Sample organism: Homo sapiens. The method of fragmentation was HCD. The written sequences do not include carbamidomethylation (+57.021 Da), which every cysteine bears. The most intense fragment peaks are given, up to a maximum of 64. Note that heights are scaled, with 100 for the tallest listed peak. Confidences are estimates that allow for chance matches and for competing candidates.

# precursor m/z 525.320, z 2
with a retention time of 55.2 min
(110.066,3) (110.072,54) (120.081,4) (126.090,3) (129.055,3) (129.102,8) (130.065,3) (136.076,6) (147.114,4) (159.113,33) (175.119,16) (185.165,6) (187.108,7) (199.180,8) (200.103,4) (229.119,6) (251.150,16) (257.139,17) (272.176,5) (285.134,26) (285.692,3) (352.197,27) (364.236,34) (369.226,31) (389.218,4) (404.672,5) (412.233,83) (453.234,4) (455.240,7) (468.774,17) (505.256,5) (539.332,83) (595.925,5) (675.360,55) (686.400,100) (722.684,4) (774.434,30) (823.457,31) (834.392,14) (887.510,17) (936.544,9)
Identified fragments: 175.12 is y1, 272.18 is y2, 369.23 is y3, 539.33 is y5, 686.40 is y6, 823.46 is y7, 412.23 is y7++, 936.54 is y8, 468.77 is y8++, 364.24 is b3, 352.20 is y3-NH3, 199.18 is a2, 251.15 is internal-LH, 257.14 is internal-HF-CO, 285.13 is internal-HF, 455.24 is internal-LHFG, 110.07 is H immonium, 120.08 is F immonium
Sequences that fit:
1. ILHFGLPPR (0.99)
Theoretical neutral mass: 1048.6182 Da
Backbone bonds with an ion: 7 of 8
From protein: 2-hydroxyacyl-CoA lyase 1 (HACL1, Q9UJ83)
Location: 286-294
Species: Homo sapiens